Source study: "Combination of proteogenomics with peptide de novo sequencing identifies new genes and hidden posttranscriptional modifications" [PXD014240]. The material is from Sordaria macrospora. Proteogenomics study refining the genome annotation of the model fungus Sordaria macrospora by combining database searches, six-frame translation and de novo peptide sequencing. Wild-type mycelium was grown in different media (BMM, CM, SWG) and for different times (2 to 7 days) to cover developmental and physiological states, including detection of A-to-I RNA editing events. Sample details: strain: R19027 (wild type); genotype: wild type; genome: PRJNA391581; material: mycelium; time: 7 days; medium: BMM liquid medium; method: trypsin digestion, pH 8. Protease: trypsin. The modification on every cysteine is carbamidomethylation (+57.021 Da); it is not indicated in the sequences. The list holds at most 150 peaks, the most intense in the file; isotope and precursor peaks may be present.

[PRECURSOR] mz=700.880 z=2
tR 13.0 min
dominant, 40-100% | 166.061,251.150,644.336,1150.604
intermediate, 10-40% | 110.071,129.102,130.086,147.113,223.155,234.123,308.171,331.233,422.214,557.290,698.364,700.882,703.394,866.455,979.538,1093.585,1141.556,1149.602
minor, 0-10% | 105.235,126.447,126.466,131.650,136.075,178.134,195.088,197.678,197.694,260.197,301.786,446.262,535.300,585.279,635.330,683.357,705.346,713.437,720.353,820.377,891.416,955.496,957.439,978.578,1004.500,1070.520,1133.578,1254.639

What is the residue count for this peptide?
Number of residues: 12.

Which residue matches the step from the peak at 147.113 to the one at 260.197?
The gap equals 113.084 and corresponds to leucine or isoleucine (L/I), which has a residue mass of 113.084.

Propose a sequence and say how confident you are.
{"IHGNLYKEDALK": 0.99}

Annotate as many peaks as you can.
147.113 y1
260.197 y2
331.233 y3
446.262 y4
703.394 y6
866.455 y7
979.538 y8
1093.585 y9
1150.604 y10
644.336 y11++
251.150 b2
308.171 b3
422.214 b4
535.300 b5
698.364 b6
955.496 b8
1070.520 b9
1141.556 b10
1254.639 b11
129.102 y1-H2O
130.086 y1-NH3
557.290 y5-H2O
1133.578 y10-NH3
635.330 y11-H2O++
223.155 a2
700.882 prec++
195.088 int. HG
110.071 imm H
136.075 imm Y